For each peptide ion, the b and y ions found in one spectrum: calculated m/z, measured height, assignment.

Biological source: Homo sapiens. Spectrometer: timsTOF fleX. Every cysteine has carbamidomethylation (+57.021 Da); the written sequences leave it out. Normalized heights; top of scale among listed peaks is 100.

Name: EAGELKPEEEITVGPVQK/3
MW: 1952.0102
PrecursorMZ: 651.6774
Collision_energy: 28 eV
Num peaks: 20
364.719 74 y(7)++
387.151 82 b(4)
421.261 67 y(8)++
471.293 48 y(4)
500.235 60 b(5)
528.314 76 y(5)
556.759 100 b(10)++
613.301 57 b(11)++
627.382 74 y(6)
663.825 55 b(12)++
727.398 44 y(13)++
728.430 55 y(7)
841.514 74 y(8)
876.973 78 y(16)++
970.557 21 y(9)
983.468 64 b(9)
1112.511 42 b(10)
1225.595 32 b(11)
1325.695 9 y(12)
1482.732 9 b(14)

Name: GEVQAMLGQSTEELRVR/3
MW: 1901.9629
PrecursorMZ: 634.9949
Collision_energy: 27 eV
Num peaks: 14
414.198 36 b(4)
485.235 65 b(5)
495.272 60 y(8)++
559.302 59 y(9)++
587.812 31 y(10)++
644.354 43 y(11)++
672.415 38 y(5)
709.875 68 y(12)++
745.393 91 y(13)++
809.422 72 y(14)++
858.957 100 y(15)++
914.440 19 b(9)
1001.472 59 b(10)
1174.617 48 y(10)

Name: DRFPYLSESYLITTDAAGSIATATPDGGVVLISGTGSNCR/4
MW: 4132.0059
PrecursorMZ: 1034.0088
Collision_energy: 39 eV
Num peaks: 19
593.246 44 y(5)
694.294 91 y(6)
751.315 28 y(7)
838.347 46 y(8)
845.415 100 y(17)++
880.933 78 y(18)++
901.436 24 b(15)++
931.457 70 y(19)++
936.954 47 b(16)++
951.431 54 y(9)
966.976 67 y(20)++
972.473 64 b(17)++
1044.500 28 b(19)++
1136.560 80 b(21)++
1163.584 32 y(11)
1187.084 54 b(22)++
1273.126 69 b(24)++
1325.143 34 y(28)++
1371.658 37 b(11)

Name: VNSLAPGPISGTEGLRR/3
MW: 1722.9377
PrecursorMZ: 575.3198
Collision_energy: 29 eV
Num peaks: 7
501.326 100 y(4)
571.817 71 y(11)++
582.325 51 b(6)
620.344 96 y(12)++
655.862 88 y(13)++
712.404 33 y(14)++
755.920 92 y(15)++